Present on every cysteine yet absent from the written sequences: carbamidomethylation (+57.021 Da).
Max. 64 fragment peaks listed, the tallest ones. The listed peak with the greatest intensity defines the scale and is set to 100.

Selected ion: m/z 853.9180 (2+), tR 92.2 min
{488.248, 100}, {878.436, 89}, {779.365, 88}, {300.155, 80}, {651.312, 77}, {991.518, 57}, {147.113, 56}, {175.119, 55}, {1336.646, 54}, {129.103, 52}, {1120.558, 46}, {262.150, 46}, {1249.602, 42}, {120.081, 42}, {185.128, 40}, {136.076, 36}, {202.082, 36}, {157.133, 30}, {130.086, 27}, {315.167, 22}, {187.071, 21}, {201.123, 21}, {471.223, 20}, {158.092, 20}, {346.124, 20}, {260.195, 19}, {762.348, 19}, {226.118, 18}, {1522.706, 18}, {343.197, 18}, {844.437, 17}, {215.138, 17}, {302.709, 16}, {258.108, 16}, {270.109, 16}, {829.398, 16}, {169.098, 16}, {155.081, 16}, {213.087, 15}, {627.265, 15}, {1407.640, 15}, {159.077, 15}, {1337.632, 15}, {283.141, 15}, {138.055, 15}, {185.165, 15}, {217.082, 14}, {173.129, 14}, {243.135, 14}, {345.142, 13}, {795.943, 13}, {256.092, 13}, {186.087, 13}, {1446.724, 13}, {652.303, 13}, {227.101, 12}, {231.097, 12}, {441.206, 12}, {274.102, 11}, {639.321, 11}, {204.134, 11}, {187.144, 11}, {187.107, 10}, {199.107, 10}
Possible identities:
#1 LADASEELVQYPESR [99%]
Modifications: none; Calculated mass: 1705.8159 Da; Mass error: +3.3 ppm; Matched intensity: 64%; Protein match: Putative syntaxin-4 (syx-4, P91409); Measured neutral mass: 1705.821 Da
Labelled peaks: 136.08 immonium Y, 157.13 a2, 158.09 y1-NH3, 159.08 AS internal, 175.12 y1, 185.13 b2, 187.07 AD internal, 199.11 PE-CO internal, 215.14 EL-CO internal, 217.08 SE internal, 227.10 PE internal, 243.14 EL internal, 256.09 DAS-H2O internal, 258.11 ADA internal, 262.15 y2, 274.10 DAS internal, 300.16 b3, 345.14 ADAS internal, 346.12 SEE internal, 471.22 y4-NH3, 488.25 y4, 651.31 y5, 762.35 y6-NH3, 779.37 y6, 829.40 b8, 878.44 y7, 991.52 y8, 1120.56 y9, 1249.60 y10, 1336.65 y11, 1522.71 y13

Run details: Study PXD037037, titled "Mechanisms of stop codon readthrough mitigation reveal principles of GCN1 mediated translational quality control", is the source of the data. The study's record names Caenorhabditis elegans and Homo sapiens. Digestion of the proteins employed trypsin. Peptides were fragmented with HCD and the spectra were recorded on Q Exactive HF.